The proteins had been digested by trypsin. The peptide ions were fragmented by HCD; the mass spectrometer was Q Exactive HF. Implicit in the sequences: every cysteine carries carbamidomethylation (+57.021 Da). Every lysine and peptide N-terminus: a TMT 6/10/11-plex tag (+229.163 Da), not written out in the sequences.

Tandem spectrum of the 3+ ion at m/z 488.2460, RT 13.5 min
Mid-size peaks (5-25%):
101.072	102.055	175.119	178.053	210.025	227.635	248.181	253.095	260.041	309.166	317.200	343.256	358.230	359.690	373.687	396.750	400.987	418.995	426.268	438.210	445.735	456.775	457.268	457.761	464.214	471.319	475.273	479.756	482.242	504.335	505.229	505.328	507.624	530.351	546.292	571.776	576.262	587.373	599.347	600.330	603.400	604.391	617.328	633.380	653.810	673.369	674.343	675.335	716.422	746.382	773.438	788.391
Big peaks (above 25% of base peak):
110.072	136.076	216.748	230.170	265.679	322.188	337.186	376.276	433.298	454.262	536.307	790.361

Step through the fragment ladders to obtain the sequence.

Precursor (3+) at m/z 488.2460: neutral mass 1461.716 Da.

With water plus a proton (19.018) as the starting point, the y ladder from the C-terminus reads:
y1 376.276: +357.258 = K(+229.16)
y2 536.307: +160.031 = C(+57.02)
y3 673.369: +137.062 = H
y4 788.391: +115.022 = D
MH+ - last y ion: 674.33 = a gap, left open

The b-ion series, read from the N-terminus, with a start of 1.007 (one proton):
b2 505.229: +504.222 = a gap that may be C(+57.02) + D, after taking off the terminal +229.16 (this step gives no order)
b3 576.262: +71.033 = A
b4 675.335: +99.073 = V
b5 790.361: +115.026 = D
Subtracting water and the last b ion from MH+: 654.35 = a gap, left open

What the steps support is [gap 504.222]AVDHCK; they leave the rest open.

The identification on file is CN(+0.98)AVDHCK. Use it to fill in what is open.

(+229.16)-C(+57.02)N(+0.98) accounts for the 504.222 gap (calc. 504.221).
Its calculated mass is 1461.711 Da, and the precursor gives 1461.716.

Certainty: 99%
Identified fragments:
110.072	immonium H
230.170	tag ion
337.186	y3++
376.276	y1
464.214	b6++
479.756	y6++
482.242	precursor-H2O+++
505.229	b2
536.307	y2
576.262	b3
673.369	y3
675.335	b4
788.391	y4
790.361	b5